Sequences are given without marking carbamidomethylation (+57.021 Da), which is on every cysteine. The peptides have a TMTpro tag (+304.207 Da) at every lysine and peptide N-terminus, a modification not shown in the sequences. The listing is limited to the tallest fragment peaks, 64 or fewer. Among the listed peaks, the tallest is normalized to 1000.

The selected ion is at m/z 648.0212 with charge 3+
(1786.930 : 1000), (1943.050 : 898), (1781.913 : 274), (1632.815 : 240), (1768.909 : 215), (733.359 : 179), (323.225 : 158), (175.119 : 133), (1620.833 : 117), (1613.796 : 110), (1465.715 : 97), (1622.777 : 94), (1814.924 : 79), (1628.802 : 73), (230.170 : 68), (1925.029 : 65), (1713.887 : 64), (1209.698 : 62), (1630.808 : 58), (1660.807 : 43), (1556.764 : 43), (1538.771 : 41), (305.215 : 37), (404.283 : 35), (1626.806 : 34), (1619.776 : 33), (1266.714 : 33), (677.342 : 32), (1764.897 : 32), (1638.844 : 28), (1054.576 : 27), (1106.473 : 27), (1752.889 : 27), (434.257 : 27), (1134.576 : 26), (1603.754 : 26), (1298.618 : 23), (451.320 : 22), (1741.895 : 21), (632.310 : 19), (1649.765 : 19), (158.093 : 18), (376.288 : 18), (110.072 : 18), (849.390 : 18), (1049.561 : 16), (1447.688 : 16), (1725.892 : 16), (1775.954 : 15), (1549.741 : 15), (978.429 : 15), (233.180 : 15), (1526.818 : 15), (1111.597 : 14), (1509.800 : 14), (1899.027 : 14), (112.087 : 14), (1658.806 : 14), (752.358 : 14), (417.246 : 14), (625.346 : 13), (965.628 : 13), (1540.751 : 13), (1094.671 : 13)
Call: VKEEDTGGTGQGR - fairly high
Theoretical neutral mass: 1941.0413 Da | Explained intensity: 12% | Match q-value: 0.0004 | Protein: non-specific serine/threonine protein kinase (SPEG, A0A9F5IYB1) | Location: 2541-2553
Marked peaks: 112.087 Imm-R-NH3; 158.093 y1-NH3; 175.119 y1; 305.215 cleaved tag; 376.288 a1; 404.283 b1; 632.310 y7; 733.359 y8; 965.628 b3; 1094.671 b4; 1106.473 y11; 1209.698 b5; 1538.771 y12

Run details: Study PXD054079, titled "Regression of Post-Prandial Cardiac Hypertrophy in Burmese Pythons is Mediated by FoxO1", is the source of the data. The sample was sourced from Python bivittatus. Conditions of this sample: material: heart ventricle tissue; mixed: pooled feeding timepoints (TMT multiplex). The proteins were cleaved with trypsin. What were the spectra measured on? Q Exactive HF-X. Charge deconvolution was applied to those fragments whose charge was readable.